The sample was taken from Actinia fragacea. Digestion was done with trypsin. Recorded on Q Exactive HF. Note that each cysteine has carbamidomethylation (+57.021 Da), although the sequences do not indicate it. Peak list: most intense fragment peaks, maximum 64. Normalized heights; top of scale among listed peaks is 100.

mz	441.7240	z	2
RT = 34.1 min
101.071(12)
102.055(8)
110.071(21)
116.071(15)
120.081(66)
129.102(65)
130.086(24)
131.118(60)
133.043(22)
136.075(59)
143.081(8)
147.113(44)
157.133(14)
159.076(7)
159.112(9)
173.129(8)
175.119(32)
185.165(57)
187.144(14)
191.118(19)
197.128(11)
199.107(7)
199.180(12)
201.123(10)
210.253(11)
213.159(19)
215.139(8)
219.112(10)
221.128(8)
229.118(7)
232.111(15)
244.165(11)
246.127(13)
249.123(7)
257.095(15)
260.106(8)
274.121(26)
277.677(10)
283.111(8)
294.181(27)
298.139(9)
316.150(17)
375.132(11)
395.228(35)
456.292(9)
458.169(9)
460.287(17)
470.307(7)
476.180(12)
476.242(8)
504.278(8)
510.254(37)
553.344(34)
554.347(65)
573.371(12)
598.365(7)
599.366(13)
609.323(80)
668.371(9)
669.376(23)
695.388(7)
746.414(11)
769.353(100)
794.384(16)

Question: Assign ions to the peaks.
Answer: 120.081 F immonium; 129.102 y1-H2O; 130.086 y1-NH3; 133.043 C(cam) immonium; 147.113 y1; 246.127 a2; 274.121 b2; 294.181 y2; 298.139 internal-VDT-H2O; 316.150 internal-VDT; 375.132 internal-CVD; 395.228 y3; 476.180 internal-CVDT; 510.254 y4; 609.323 y5; 769.353 y6

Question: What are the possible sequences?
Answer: LCVDTFK, probability 99%

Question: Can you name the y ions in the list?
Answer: y1, y2, y3, y4, y5 and y6.

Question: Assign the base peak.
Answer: m/z 769.353: y6, the last 6 residues (CVDTFK), charge 1+.